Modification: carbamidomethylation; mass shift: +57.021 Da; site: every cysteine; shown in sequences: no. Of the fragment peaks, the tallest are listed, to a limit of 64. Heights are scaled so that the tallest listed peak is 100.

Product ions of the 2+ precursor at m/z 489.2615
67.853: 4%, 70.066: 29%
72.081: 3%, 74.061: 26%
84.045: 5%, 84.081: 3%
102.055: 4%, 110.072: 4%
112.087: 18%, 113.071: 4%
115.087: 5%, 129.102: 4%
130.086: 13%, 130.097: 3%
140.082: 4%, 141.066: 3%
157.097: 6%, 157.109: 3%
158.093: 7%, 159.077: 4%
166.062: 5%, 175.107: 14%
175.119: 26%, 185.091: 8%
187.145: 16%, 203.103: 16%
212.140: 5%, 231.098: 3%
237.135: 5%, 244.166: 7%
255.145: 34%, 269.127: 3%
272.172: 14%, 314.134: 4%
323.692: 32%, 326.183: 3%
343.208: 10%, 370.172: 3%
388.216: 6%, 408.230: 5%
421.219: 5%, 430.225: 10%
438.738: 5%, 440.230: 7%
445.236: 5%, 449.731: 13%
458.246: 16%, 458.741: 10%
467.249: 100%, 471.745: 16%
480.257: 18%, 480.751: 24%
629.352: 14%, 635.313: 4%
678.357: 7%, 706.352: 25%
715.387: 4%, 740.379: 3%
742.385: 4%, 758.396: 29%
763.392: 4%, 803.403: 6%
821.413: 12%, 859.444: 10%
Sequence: TTERFAPR 99%
Monoisotopic mass: 976.5090 Da | Bond coverage: 6 of 7 | Observed mass: 976.508 Da | Order not shown by the fragments: R4-F5
Peak assignments:
mz,ion
175.119,y1
272.172,y2
343.208,y3
323.692,y5++
388.216,y6++
438.738,y7++
203.103,b2
635.313,b5
706.352,b6
803.403,b7
157.109,y1-H2O
158.093,y1-NH3
255.145,y2-NH3
326.183,y3-NH3
629.352,y5-NH3
758.396,y6-NH3
859.444,y7-NH3
430.225,y7-NH3++
185.091,b2-H2O
314.134,b3-H2O
74.061,a1
175.107,a2
678.357,a6
480.257,p-H2O++
480.751,p-NH3++
231.098,internal-TE
70.066,imm. P
84.045,imm. E-H2O
102.055,imm. E
112.087,imm. R-NH3

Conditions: Digestion protease: trypsin. Instrument | Q Exactive.